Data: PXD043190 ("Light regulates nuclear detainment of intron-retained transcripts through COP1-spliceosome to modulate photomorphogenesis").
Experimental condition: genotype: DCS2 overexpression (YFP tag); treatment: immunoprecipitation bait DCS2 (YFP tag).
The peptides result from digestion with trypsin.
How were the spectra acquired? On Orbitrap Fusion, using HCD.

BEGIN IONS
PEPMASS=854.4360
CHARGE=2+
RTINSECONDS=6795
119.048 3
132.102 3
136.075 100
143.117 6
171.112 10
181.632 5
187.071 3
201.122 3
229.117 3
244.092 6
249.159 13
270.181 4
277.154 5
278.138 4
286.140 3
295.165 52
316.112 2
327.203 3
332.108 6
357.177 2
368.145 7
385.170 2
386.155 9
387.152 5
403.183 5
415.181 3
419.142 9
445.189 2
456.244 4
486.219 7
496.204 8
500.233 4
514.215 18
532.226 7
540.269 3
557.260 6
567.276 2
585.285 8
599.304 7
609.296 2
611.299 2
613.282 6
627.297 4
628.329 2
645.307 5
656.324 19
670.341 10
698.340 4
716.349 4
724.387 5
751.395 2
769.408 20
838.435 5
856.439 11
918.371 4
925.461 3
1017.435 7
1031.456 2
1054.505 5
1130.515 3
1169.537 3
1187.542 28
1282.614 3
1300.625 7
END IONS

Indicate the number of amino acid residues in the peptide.
Peptide length = 16 residues.

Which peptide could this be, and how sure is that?
* AVVGEEALSSEDLLYL (prob. 0.99)

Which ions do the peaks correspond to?
132.102: y1
136.075: immonium Y
143.117: a2
171.112: b2
187.071: int GE
201.122: int LS
229.117: int DL
270.181: b3
277.154: y2-H2O
286.140: int VGE
295.165: y2
316.112: int GEE
327.203: b4
332.108: int SED
387.152: int GEEA
415.181: int VGEE
419.142: int SSED
445.189: int SEDL
456.244: b5
567.276: b6-H2O
585.285: b6
628.329: a7
656.324: b7
751.395: b8-H2O
769.408: b8
838.435: b9-H2O
856.439: b9
925.461: b10-H2O
1054.505: b11-H2O
1169.537: b12-H2O
1187.542: b12
1282.614: b13-H2O
1300.625: b13